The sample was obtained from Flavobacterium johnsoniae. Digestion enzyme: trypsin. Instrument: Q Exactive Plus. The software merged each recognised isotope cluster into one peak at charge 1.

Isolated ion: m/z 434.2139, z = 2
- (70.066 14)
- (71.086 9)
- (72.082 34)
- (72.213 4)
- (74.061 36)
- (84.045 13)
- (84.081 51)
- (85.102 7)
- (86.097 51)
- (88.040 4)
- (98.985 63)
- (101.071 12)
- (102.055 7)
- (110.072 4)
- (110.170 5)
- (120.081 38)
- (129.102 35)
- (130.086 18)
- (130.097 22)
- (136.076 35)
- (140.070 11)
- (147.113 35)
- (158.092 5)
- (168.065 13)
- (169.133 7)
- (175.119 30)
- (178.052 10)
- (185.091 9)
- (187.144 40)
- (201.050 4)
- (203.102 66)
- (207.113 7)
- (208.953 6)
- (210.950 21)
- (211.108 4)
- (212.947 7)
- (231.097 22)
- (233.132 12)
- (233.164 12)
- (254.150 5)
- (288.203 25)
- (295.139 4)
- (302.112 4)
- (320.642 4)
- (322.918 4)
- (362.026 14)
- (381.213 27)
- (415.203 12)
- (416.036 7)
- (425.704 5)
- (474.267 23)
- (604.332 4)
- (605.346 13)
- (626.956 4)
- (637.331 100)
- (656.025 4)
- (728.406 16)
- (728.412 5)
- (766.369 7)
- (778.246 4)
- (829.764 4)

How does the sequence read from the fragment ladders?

For the precursor at m/z 434.2139 in charge state 2+, the neutral mass is 866.413 Da.

Start at 19.018 (water plus a proton) and follow the y series from the C-terminus:
y1 175.119: +156.101 = R
y2 288.203: +113.084 = L/I
y(n) 474.267: +186.064 = a gap that fits W, or A + D, or E + G (order open)
y(n) 637.331: +163.064 = Y
y(n) 766.369: +129.038 = E
From the end of the y ladder to the whole peptide (MH+): 101.05 = T

Sequence with mass gaps: TEY[186.064]LR. L = Leu or Ile.

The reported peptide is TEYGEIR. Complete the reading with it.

186.064 Da is GE, whose residues add up to 186.064.
Whole peptide: calculated 866.413 Da, measured 866.413.

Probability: 0.98
Peak annotations:
a1 74.061
imm E-H2O 84.045
imm L/I 86.097
imm E 102.055
imm Y 136.076
y1-NH3 158.092
y1 175.119
a2 203.102
b2 231.097
y2 288.203
p-NH3(2+) 425.704
y4 474.267
y5 637.331
y6 766.369